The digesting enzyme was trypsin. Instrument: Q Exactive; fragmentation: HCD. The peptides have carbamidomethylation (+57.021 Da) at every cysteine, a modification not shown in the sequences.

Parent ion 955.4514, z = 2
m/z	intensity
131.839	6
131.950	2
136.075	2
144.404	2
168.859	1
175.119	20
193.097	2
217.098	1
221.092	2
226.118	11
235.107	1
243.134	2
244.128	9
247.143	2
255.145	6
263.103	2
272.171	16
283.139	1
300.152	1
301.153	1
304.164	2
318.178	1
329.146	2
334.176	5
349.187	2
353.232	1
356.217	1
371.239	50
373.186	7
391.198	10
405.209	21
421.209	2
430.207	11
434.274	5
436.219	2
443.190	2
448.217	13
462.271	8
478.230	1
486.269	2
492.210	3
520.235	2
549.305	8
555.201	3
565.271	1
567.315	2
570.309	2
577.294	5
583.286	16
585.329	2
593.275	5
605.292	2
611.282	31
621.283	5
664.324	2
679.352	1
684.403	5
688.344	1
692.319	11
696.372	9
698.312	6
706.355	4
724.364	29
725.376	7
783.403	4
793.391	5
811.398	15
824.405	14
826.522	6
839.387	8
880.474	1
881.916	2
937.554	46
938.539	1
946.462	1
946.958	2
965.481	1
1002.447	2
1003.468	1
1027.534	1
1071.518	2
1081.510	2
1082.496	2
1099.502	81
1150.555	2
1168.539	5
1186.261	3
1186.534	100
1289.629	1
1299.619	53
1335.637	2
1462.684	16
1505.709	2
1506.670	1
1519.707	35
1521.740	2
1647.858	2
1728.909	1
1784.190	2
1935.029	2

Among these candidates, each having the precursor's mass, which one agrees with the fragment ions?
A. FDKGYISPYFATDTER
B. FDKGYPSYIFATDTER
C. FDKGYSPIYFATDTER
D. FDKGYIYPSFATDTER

The answer is A.

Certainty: 0.99
Marked peaks:
m/z 1186.534: y10
m/z 1099.502: y9
m/z 1299.619: y11
m/z 1519.707: y13
m/z 611.282: b5
m/z 724.364: b6
m/z 405.209: y3
m/z 175.119: y1
m/z 583.286: a5
m/z 1462.684: y12
m/z 811.398: b7
m/z 824.405: y14^2
m/z 448.217: b4
m/z 692.319: y6
m/z 430.207: b4-H2O
m/z 391.198: b3
m/z 696.372: a6
m/z 244.128: internal-DK
m/z 839.387: y7
m/z 462.271: internal-KGYI
m/z 373.186: b3-H2O
m/z 793.391: b7-H2O
m/z 334.176: internal-GYI
m/z 621.283: y5
m/z 593.275: b5-H2O
m/z 1168.539: y10-H2O
m/z 783.403: a7
m/z 706.355: b6-H2O
m/z 263.103: b2
m/z 193.097: internal-GY-CO
m/z 349.187: internal-KGY
m/z 520.235: y4
m/z 136.075: immonium Y
m/z 1002.447: y8
m/z 881.916: y15^2
m/z 1505.709: b13
m/z 304.164: y2
m/z 1071.518: b9
m/z 221.092: internal-GY
m/z 421.209: internal-GYIS
m/z 301.153: internal-DKG
m/z 235.107: a2
m/z 1289.629: b11